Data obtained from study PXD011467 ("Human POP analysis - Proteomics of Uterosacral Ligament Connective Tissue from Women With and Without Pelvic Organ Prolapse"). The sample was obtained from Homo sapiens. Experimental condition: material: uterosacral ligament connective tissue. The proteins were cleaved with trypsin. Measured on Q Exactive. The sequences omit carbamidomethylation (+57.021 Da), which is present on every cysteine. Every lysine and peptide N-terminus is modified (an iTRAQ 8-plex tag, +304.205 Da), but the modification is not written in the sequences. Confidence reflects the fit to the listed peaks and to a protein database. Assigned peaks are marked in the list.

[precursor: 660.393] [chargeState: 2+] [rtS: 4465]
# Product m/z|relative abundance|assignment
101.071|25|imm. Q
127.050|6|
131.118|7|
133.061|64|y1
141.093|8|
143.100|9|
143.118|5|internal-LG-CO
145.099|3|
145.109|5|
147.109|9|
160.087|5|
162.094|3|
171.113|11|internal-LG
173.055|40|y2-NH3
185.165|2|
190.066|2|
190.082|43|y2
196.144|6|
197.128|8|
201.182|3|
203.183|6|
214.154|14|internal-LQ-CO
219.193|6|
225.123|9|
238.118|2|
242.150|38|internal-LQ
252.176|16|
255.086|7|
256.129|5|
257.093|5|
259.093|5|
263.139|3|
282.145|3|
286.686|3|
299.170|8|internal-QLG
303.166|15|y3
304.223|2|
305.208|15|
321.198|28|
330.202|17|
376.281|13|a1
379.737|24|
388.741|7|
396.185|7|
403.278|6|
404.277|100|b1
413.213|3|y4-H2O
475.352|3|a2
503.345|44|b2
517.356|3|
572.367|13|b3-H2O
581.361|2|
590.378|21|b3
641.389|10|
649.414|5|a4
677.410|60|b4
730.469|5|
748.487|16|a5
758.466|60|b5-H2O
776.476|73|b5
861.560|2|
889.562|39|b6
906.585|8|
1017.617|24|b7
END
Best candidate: VVSSVLQLGN - near certain, 99%
PTMs: only the fixed ones
Chemical formula: C51[13C]7H102N15[15N]O18
Calculated mass: 1318.7763 Da
From protein: Myosin-11 (MYH11, P35749)
Position in protein: 349-358
Protein's organism: Homo sapiens